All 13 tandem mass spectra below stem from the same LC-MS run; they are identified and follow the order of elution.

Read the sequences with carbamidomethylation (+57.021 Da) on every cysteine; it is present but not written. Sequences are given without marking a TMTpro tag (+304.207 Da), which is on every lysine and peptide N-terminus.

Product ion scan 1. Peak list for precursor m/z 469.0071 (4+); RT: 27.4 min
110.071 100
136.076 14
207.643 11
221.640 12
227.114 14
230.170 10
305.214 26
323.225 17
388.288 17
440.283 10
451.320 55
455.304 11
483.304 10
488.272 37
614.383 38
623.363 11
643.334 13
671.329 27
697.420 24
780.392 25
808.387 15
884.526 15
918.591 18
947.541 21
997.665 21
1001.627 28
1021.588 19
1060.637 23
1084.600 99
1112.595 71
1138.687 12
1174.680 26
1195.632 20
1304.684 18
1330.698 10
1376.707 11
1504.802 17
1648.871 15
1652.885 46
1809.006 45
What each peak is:
- 451.320: y1
- 614.383: y2
- 488.272: b6²⁺
- 1112.595: b7
- 697.420: y3-CH4SO
- 1195.632: b8-CH4SO
- 1084.600: a7
- 110.071: imm. H
- 136.076: imm. Y
- 305.214: whole tag
Match: SRPGLCHM(ox)YK - fairly confident
Elemental formula: C69[13C]14H135N19[15N]4O21S2 | Bond coverage: 4 of 9 | Organism: Rattus norvegicus | Measured neutral mass: 1871.999 Da

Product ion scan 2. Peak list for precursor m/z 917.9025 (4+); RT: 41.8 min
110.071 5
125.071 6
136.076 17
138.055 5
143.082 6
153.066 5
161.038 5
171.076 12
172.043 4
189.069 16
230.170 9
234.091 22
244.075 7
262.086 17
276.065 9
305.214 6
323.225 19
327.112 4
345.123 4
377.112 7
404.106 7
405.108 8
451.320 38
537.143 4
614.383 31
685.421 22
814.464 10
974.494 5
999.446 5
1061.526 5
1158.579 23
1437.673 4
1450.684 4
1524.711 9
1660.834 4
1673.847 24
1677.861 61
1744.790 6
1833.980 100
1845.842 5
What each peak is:
- 451.320: y1
- 614.383: y2
- 685.421: y3
- 814.464: y4
- 974.494: y5
- 1061.526: y6
- 1158.579: y7
- 1450.684: y9
- 327.112: int. PSC-H2O
- 345.123: int. PSC
- 377.112: int. TCD
- 405.108: int. CDE
- 110.071: imm. H
- 136.076: imm. Y
- 305.214: whole tag
Match: CTCDETGYSGATCHNSIYEPSCEAYK - fairly confident
Elemental formula: C140[13C]14H232N36[15N]4O55S4 | Bond coverage: 8 of 25 | Organism: Rattus norvegicus | Measured neutral mass: 3667.581 Da

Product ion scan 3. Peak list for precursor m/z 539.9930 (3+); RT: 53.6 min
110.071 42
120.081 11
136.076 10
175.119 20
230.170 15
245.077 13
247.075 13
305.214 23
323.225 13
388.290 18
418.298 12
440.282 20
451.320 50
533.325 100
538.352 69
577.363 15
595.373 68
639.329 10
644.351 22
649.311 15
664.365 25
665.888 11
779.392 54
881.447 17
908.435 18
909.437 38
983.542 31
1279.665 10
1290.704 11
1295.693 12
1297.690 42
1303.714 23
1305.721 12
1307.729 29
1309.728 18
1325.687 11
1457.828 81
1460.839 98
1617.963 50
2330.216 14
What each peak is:
- 175.119: y1
- 639.329: y5
- 881.447: y7
- 665.888: b6²⁺
- 1617.963: prec
- 136.076: imm. Y
- 305.214: whole tag
Match: KLEMYGIR - fairly confident
Elemental formula: C61[13C]14H126N14[15N]4O18S | Bond coverage: 4 of 7 | Organism: Rattus norvegicus | Measured neutral mass: 1616.957 Da

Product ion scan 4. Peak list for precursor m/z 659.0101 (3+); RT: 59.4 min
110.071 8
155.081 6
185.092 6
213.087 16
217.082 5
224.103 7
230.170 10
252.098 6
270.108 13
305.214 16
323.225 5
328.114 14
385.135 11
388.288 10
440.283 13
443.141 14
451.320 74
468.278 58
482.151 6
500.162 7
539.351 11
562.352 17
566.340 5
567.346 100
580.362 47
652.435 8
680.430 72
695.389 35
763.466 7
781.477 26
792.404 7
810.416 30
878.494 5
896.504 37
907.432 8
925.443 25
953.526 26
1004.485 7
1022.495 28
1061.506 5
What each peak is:
- 451.320: y1
- 580.362: y2
- 695.389: y3
- 810.416: y4
- 925.443: y5
- 1022.495: y6
- 468.278: b1
- 567.346: b2
- 680.430: b3
- 781.477: b4
- 896.504: b5
- 953.526: b6
- 562.352: y2-H2O
- 792.404: y4-H2O
- 907.432: y5-H2O
- 1004.485: y6-H2O
- 1061.506: y7-H2O
- 763.466: b4-H2O
- 878.494: b5-H2O
- 440.283: a1
- 539.351: a2
- 652.435: a3
- 155.081: int. GP
- 185.092: int. PD-CO
- 213.087: int. PD
- 217.082: int. TD
- 270.108: int. DGP
- 328.114: int. PDD
- 385.135: int. DGPD
- 443.141: int. PDDD
- 305.214: whole tag
Match: YVLTDGPDDDEK - confident
Elemental formula: C74[13C]14H137N15[15N]4O31 | Bond coverage: 11 of 11 | Measured neutral mass: 1974.008 Da

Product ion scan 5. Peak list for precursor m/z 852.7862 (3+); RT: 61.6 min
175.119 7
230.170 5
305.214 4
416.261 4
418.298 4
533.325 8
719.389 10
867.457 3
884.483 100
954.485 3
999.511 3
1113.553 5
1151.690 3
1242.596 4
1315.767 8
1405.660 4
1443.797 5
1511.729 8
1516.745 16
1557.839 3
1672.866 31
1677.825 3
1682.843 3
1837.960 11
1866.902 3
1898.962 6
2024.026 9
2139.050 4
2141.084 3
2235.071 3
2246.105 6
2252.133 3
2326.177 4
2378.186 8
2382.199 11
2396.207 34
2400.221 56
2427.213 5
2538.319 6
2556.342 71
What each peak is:
- 175.119: y1
- 416.261: y3
- 884.483: y7
- 999.511: y8
- 1113.553: y9
- 1242.596: y10
- 1405.660: y11
- 1837.960: y12
- 2024.026: y14
- 2139.050: y15
- 418.298: b1
- 533.325: b2
- 719.389: b4
- 1151.690: b5
- 1443.797: b7
- 1557.839: b8
- 1672.866: b9
- 1898.962: b11
- 2141.084: b13
- 867.457: y7-NH3
- 2252.133: b14-NH3
- 2556.342: prec
- 305.214: whole tag
Match: LDADKYENDPELEQIR - confident
Elemental formula: C99[13C]14H180N24[15N]4O38 | Bond coverage: 11 of 15 | Organism: Rattus norvegicus | Measured neutral mass: 2555.337 Da

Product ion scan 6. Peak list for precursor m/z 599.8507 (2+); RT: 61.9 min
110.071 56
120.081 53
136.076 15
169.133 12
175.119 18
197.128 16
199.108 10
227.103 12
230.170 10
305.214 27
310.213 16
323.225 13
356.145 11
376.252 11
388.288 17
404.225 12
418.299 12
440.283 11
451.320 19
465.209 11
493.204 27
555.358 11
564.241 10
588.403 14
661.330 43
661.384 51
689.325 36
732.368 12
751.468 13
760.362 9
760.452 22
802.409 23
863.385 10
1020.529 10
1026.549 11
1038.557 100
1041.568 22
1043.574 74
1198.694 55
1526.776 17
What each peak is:
- 175.119: y1
- 588.403: b3
- 751.468: b4
- 1198.694: prec
- 136.076: imm. Y
- 305.214: whole tag
Match: VAIYLCR - fairly confident
Elemental formula: C48[13C]7H92N12[15N]2O13S | Bond coverage: 3 of 6 | Measured neutral mass: 1197.687 Da

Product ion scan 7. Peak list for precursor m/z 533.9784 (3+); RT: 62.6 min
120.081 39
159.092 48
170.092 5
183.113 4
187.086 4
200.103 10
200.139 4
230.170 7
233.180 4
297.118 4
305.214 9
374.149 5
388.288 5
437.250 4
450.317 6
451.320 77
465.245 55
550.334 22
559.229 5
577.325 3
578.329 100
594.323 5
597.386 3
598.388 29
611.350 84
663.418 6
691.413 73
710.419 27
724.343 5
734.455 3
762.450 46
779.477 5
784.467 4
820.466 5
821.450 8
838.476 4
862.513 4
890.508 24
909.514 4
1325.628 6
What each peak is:
- 451.320: y1
- 611.350: y2
- 710.419: y3
- 838.476: y4
- 909.514: y5
- 465.245: b1
- 578.329: b2
- 691.413: b3
- 762.450: b4
- 890.508: b5
- 594.323: y2-NH3
- 820.466: y4-H2O
- 821.450: y4-NH3
- 437.250: a1
- 550.334: a2
- 663.418: a3
- 734.455: a4
- 862.513: a5
- 200.103: int. AQ
- 305.214: whole tag
Match: CILAQVCK - confident
Elemental formula: C57[13C]14H124N14[15N]4O18S2 | Bond coverage: 7 of 7 | Organism: Rattus norvegicus | Measured neutral mass: 1598.913 Da

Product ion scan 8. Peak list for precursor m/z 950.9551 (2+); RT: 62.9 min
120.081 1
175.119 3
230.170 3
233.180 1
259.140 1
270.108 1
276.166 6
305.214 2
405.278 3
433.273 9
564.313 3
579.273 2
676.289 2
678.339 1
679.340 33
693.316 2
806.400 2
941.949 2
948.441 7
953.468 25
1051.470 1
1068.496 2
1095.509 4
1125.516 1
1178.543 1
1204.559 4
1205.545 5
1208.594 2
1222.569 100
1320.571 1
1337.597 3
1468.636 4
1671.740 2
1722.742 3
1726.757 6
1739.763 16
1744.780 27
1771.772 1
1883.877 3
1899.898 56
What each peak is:
- 175.119: y1
- 276.166: y2
- 579.273: y5
- 693.316: y6
- 806.400: y7
- 953.468: y8
- 1068.496: y9
- 1125.516: y10
- 1222.569: y11
- 1337.597: y12
- 1468.636: y13
- 433.273: b1
- 564.313: b2
- 679.340: b3
- 948.441: b6
- 1095.509: b7
- 1208.594: b8
- 259.140: y2-NH3
- 676.289: y6-NH3
- 1051.470: y9-NH3
- 1204.559: y11-H2O
- 1205.545: y11-NH3
- 1320.571: y12-NH3
- 405.278: a1
- 941.949: prec-H2O²⁺
- 270.108: int. DPG
- 120.081: imm. F
- 305.214: whole tag
Match: QMDPGDFINSSETR - confident
Elemental formula: C73[13C]7H126N20[15N]2O29S | Bond coverage: 11 of 13 | Organism: Rattus norvegicus | Measured neutral mass: 1899.896 Da

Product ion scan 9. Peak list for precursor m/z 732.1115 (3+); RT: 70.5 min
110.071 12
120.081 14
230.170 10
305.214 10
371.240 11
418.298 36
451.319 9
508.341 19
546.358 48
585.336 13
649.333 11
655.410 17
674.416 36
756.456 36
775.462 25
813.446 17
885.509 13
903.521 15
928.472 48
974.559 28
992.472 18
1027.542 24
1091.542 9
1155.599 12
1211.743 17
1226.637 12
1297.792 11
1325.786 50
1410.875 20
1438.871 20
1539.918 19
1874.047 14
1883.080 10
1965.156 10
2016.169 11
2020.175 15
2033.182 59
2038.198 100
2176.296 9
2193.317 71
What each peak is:
- 451.319: y1
- 508.341: y2
- 655.410: y3
- 756.456: y4
- 418.298: b1
- 1211.743: b8
- 1325.786: b9
- 1438.871: b10
- 1539.918: b11
- 1297.792: a9
- 1410.875: a10
- 120.081: imm. F
- 305.214: whole tag
Match: LERPAIVQNITFGK - confident
Elemental formula: C88[13C]14H170N22[15N]4O26 | Bond coverage: 7 of 13 | Organism: Rattus norvegicus | Measured neutral mass: 2193.313 Da
Probable co-eluting peptide: LQQTQAQVDEVVDIM(ox)R (3+), giving b2 546.358, y5 649.333, b3 674.416, b4 775.462, b5 903.521, b6 974.559, y8 992.472, y9 1091.542

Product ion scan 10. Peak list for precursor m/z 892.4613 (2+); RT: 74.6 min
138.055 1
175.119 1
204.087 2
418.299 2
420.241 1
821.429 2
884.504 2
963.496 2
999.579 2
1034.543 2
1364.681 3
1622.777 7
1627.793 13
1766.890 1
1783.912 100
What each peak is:
- 175.119: y1
- 1364.681: y13
- 420.241: b1
- 821.429: b5
- 1034.543: b8
- 1783.912: prec
Match: DSTNVAAAFEEAVR - fairly confident
Elemental formula: C70[13C]7H123N19[15N]2O27 | Bond coverage: 4 of 13 | Organism: Rattus norvegicus | Measured neutral mass: 1782.908 Da

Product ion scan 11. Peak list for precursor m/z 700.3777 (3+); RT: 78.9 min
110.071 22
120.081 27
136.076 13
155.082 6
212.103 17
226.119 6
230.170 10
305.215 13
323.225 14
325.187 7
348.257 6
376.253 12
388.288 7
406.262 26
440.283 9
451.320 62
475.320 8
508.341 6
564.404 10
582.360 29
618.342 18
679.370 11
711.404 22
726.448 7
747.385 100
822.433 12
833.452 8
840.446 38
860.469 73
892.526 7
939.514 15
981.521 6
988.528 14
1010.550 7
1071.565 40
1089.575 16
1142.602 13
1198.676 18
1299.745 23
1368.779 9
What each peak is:
- 451.320: y1
- 582.360: y2
- 711.404: y3
- 840.446: y4
- 939.514: y5
- 1010.550: y6
- 406.262: b1
- 618.342: b3
- 747.385: b4
- 860.469: b5
- 988.528: b6
- 1089.575: b7
- 822.433: y4-H2O
- 1071.565: b7-H2O
- 1142.602: b8-H2O
- 475.320: a2
- 305.215: whole tag
Match: TPDELQTAVEEMK - confident
Elemental formula: C78[13C]14H153N17[15N]4O31S | Bond coverage: 11 of 12 | Organism: Rattus norvegicus | Measured neutral mass: 2098.111 Da

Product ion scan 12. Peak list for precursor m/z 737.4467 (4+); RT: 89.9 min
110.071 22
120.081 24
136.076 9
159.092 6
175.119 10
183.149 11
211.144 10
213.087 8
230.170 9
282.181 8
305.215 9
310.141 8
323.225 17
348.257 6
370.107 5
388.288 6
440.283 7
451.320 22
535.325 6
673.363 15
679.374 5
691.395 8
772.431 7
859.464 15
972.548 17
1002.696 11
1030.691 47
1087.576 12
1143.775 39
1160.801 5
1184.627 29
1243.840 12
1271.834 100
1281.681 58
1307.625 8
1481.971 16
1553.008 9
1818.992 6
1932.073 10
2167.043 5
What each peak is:
- 175.119: y1
- 673.363: y6
- 772.431: y7
- 859.464: y8
- 972.548: y9
- 1087.576: y10
- 1184.627: y11
- 1281.681: y12
- 1030.691: b4
- 1143.775: b5
- 1271.834: b6
- 1481.971: b8
- 1553.008: b9
- 1002.696: a4
- 1243.840: a6
- 183.149: int. PL-CO
- 211.144: int. PL
- 213.087: int. PD
- 282.181: int. PLA
- 310.141: int. PPD
- 535.325: int. PPVLQ
- 305.215: whole tag
Match: KPPVLQPLALPPDLSVGQALER - confident
Elemental formula: C123[13C]14H230N30[15N]4O36 | Bond coverage: 13 of 21 | Organism: Rattus norvegicus | Measured neutral mass: 2945.758 Da

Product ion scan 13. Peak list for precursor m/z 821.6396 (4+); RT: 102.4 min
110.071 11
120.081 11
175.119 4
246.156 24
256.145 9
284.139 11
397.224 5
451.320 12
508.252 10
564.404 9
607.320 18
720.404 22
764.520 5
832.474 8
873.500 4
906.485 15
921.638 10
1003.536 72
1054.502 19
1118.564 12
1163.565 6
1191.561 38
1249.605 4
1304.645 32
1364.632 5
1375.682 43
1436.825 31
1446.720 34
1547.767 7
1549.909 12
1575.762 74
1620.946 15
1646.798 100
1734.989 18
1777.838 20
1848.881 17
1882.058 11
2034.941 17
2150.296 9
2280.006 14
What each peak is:
- 175.119: y1
- 246.156: y2
- 508.252: y4
- 607.320: y5
- 720.404: y6
- 906.485: y7
- 1003.536: y8
- 1118.564: y9
- 1249.605: y10
- 1364.632: y11
- 1054.502: b7
- 1191.561: b8
- 1304.645: b9
- 1375.682: b10
- 1446.720: b11
- 1575.762: b12
- 1646.798: b13
- 1777.838: b14
- 1848.881: b15
- 2034.941: b17
- 1163.565: a8
- 1547.767: a12
- 256.145: int. PW-CO
- 284.139: int. PW
- 397.224: int. PWL
- 110.071: imm. H
- 120.081: imm. F
Match: EDGFTAEHLAAEAMAADMDPWLVFDAR - confident
Elemental formula: C139[13C]7H216N34[15N]2O46S2 | Bond coverage: 19 of 26 | Organism: Rattus norvegicus | Measured neutral mass: 3282.529 Da

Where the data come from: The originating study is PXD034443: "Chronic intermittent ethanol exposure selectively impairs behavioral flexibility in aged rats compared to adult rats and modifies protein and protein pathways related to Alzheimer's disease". Source organism: Rattus norvegicus. Sample conditions: material: hippocampus; time: young adult (8 weeks old at start); tmt mix: ethanol gavage and water gavage rats; fraction: 16. Proteins were digested with trypsin. The instrument in this experiment was Q Exactive HF.